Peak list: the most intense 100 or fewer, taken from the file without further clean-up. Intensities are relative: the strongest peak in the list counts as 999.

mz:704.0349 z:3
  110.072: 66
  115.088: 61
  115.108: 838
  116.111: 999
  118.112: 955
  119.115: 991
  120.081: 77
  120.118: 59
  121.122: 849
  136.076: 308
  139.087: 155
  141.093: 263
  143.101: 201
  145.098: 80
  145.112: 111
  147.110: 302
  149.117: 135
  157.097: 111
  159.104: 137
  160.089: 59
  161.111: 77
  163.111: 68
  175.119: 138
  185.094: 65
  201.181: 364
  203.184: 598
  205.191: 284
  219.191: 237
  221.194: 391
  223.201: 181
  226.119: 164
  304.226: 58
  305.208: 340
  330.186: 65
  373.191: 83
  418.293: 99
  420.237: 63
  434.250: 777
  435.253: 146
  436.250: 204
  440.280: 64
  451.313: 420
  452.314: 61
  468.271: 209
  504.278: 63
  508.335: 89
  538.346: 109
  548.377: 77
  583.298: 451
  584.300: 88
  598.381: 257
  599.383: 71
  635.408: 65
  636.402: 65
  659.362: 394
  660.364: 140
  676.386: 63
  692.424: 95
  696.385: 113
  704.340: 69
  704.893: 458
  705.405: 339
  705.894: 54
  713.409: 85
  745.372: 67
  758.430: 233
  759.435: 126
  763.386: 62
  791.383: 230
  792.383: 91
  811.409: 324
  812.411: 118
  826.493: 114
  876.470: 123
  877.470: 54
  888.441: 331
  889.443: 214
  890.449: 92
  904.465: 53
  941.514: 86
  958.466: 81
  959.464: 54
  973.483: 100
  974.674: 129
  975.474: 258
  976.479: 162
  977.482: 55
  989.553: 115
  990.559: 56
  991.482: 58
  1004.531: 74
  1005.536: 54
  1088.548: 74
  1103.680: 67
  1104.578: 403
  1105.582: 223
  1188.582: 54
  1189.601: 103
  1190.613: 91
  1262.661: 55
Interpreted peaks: y1 = 175.119; y4 = 504.278; y7 = 791.383; y8 = 888.441; y9 = 975.474; y10 = 1088.548; y11 = 1189.601; b1 = 434.250; b3 = 659.362; b4 = 758.430; y9-17 = 958.466; b5-17 = 904.465; b6-18 = 1004.531; immonium Y = 136.076; reporter ion = 115.108; reporter ion = 116.111; reporter ion = 118.112; reporter ion = 119.115; reporter ion = 120.118; reporter ion = 121.122; b1 isotope = 435.253; b3 isotope = 660.364; b4 isotope = 759.435; y7 isotope = 792.383; y8 isotope = 889.443; y8 2nd isotope = 890.449; y9-17 isotope = 959.464; y9 isotope = 976.479; y9 2nd isotope = 977.482; b6-18 isotope = 1005.536; y11 isotope = 1190.613
Match: (itraq8)-EPQVYTLSPSAEELSR (0.99)
Mods: an iTRAQ 8-plex tag on the N-terminus | Monoisotopic mass: 2109.0897 Da | Error: -3.2 ppm | Share of listed intensity explained: 46% | Cleavages seen: 10 of 15 | Order taken from the database: P2-Q3, S10-E12, E13-S15

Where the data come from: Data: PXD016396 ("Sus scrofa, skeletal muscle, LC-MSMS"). The sample material stems from Sus scrofa domesticus. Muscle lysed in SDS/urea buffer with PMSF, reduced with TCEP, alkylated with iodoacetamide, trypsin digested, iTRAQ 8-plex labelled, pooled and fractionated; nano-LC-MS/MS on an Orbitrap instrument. Recorded for this sample: run type: fraction series; strain: Duroc x Landrace x Large White crossbred; material: longissimus dorsi skeletal muscle; multiplexed diets: control (1.31% lysine), lysine deficiency (0.83% lysine), lysine rescue, pooled reference; fraction: 10. The digestion used trypsin. Measured on Orbitrap Fusion (HCD).